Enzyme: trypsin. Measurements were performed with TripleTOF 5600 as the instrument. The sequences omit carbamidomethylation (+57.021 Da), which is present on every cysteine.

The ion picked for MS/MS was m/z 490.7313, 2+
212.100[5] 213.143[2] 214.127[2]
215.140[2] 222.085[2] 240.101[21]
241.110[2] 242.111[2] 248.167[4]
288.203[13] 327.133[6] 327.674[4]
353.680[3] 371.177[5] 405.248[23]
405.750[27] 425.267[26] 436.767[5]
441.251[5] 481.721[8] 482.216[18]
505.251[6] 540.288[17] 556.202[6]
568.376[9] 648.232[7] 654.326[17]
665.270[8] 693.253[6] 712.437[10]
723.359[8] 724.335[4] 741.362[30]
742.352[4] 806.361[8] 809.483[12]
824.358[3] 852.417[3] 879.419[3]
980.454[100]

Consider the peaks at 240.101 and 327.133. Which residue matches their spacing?
The gap equals 87.032 and corresponds to serine (S), which has a residue mass of 87.032.

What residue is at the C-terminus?
That is arginine (R).

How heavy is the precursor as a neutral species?
Applying (m/z − 1.00728) × 2 yields 979.448 Da.

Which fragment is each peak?
288.20 is y2 +LR, 425.27 is y3 +H, 540.29 is y4 +D, 654.33 is y5 +N, 327.67 is y5²⁺, 741.36 is y6 +S, 240.10 is b2 +(pyro)-QQ, 327.13 is b3 +S, 556.20 is b5 +ND, 693.25 is b6 +H, 723.36 is y6-H2O, 724.34 is y6-NH3, 222.09 is b2-H2O, 212.10 is a2, 481.72 is precursor-H2O²⁺, 482.22 is precursor-NH3²⁺, 980.45 is precursor

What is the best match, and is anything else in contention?
(pyro)-QQSNDHLR, probability 99%